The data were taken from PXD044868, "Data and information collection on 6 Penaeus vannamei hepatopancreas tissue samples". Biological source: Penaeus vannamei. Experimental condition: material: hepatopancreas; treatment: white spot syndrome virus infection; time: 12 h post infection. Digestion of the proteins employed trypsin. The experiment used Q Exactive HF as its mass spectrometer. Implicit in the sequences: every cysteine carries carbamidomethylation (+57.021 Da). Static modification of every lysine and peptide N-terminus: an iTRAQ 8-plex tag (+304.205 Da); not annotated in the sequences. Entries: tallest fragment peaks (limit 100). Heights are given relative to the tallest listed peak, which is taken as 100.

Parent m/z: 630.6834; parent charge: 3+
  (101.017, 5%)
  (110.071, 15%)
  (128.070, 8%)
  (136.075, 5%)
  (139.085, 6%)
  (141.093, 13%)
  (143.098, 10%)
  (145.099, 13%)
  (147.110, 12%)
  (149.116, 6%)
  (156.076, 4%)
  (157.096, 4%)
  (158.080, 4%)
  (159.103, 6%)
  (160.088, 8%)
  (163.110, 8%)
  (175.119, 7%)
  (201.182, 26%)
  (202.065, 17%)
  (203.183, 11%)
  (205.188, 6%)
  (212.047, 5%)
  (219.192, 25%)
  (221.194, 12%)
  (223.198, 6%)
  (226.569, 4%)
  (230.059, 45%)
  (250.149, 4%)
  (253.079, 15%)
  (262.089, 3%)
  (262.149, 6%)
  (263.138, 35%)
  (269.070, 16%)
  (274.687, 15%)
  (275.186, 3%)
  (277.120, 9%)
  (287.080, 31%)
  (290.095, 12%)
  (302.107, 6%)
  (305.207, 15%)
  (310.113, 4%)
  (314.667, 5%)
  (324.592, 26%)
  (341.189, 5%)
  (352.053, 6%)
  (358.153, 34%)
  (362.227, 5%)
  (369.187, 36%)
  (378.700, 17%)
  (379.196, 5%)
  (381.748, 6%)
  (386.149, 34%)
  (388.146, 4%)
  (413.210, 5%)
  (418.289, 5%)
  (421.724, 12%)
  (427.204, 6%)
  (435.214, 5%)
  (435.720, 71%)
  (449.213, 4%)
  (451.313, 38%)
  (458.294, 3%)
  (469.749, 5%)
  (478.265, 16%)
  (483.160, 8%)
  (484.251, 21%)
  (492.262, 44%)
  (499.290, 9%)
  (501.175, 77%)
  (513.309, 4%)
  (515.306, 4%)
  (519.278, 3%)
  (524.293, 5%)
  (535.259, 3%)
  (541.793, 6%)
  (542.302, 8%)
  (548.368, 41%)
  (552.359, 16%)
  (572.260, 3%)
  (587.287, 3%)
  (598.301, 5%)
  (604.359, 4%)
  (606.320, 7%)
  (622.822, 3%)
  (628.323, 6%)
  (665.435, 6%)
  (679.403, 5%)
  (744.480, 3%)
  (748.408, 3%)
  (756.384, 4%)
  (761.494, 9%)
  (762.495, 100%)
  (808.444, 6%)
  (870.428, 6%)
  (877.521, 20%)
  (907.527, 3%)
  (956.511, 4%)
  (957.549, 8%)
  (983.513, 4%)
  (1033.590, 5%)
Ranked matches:
  GHEQNLVEMPK | 0.99
Modifications: only the fixed ones
Precursor neutral mass: 1889.028 Da
Stretches of unproven order: none
Labelled peaks: {"y1": 451.313, "y2": 548.368, "y2++": 274.687, "y3": 679.403, "y4": 808.444, "y5": 907.527, "b1": 362.227, "b2": 499.290, "b2++": 250.149, "b3": 628.323, "b3++": 314.667, "b4": 756.384, "b4++": 378.700, "b5": 870.428, "b5++": 435.720, "b6": 983.513, "b6++": 492.262, "b7++": 541.793, "b8++": 606.320, "b5-NH3++": 427.204, "immonium H": 110.071}